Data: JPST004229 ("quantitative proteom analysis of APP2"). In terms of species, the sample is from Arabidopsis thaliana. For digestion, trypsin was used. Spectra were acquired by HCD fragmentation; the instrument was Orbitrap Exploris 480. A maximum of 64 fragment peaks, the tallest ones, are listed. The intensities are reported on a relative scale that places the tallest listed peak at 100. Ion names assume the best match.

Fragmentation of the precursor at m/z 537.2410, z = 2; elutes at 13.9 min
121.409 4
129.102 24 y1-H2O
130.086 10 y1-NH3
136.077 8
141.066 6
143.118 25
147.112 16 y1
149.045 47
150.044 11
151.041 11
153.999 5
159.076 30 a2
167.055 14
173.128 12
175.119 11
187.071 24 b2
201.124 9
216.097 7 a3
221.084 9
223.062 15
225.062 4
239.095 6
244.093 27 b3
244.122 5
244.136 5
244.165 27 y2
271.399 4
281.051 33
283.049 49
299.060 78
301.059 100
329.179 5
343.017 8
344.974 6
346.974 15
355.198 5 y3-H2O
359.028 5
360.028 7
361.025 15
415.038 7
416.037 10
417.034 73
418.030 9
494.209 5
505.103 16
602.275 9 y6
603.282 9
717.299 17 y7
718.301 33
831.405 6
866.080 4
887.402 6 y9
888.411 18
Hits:
1. DAGIDGGDEPK 0.99
PTMs: none; Calculated monoisotopic mass: 1072.4673 Da; Mass error: +0.2 ppm; Intensity explained: 22%; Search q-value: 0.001; Peptide ends: one end was not made by the enzyme; Order not shown by the fragments: D1-A2, G6-E9